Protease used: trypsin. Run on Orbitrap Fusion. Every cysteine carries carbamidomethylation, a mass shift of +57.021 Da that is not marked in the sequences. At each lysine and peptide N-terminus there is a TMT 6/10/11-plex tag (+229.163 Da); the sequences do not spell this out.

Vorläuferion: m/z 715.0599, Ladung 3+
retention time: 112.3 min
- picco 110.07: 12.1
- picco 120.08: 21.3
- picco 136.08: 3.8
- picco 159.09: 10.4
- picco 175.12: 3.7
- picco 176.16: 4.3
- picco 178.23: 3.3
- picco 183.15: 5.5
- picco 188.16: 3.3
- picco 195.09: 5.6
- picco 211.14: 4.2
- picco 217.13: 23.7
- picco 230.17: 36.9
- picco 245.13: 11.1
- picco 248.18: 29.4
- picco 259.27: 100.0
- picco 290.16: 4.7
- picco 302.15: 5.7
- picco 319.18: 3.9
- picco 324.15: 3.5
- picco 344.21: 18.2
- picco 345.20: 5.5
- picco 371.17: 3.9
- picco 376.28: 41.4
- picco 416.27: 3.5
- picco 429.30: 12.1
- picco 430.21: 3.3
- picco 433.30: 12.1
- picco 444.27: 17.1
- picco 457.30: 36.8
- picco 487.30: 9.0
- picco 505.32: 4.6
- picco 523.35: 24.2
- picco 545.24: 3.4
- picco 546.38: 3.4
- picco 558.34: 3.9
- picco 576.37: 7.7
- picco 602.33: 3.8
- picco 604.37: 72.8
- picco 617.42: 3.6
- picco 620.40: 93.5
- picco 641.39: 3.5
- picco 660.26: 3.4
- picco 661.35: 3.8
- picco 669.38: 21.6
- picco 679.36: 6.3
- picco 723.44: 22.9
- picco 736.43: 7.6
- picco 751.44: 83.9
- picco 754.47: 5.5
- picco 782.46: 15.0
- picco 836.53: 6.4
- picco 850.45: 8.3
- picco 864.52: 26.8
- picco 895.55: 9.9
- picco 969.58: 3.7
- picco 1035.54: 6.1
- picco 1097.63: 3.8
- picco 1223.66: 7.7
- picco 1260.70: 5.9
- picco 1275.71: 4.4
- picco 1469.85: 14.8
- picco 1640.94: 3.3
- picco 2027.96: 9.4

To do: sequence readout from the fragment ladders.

The precursor ion (m/z 715.0599, charge 3+) has a neutral mass of 2142.158 Da.

Take water plus a proton (19.018) as the start and read the y series from the C-terminus:
y1 376.28: +357.26 = K(+229.16)
y2 523.35: +147.07 = F
y3 620.40: +97.05 = P
y5 850.45: +230.05 = tentatively D + D
y7 1035.54: +185.09 = a gap (could be A + N, or G + Q, in either order)
From the last y ion to the whole peptide (MH+): 1107.63 = an unassigned stretch

b ladder, read from the N-terminal end, beginning with a proton (1.007):
b1 344.21: +343.20 = N with the terminal +229.16
b2 457.30: +113.09 = L/I
b3 604.37: +147.07 = F
b4 751.44: +147.07 = F
b5 864.52: +113.08 = L/I

Given the precursor mass, the b ion at 864.52 and the y ion at 1035.54 break bonds that are 244.11 apart: a gap (could be F + P, or L/I + M, in either order)

Reading, N- to C-terminus: NLFFL[244.11 Da][185.09 Da][230.05 Da]PFK (unresolved stretches are given as masses). L stands for leucine or isoleucine, which have the same mass.

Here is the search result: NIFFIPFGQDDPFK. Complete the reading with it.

PF accounts for the 244.11 gap (calc. 244.121).
GQ accounts for the 185.09 gap (calc. 185.080).
DD accounts for the 230.05 gap (calc. 230.054).
Peptide mass: 2142.156 Da (calculated).

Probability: 99%
Assignments: 120.08 (imm(F)); 183.15 (IP-CO internal); 211.14 (IP internal); 217.13 (PF-CO internal); 230.17 (whole tag); 245.13 (PF internal); 302.15 (PFG internal); 344.21 (b1); 376.28 (y1); 429.30 (a2); 430.21 (PFGQ internal); 457.30 (b2); 523.35 (y2); 545.24 (PFGQD internal); 576.37 (a3); 604.37 (b3); 620.40 (y3); 660.26 (PFGQDD internal); 723.44 (a4); 751.44 (b4); 836.53 (a5); 850.45 (y5); 864.52 (b5); 1035.54 (y7); 1275.71 (b9-H2O)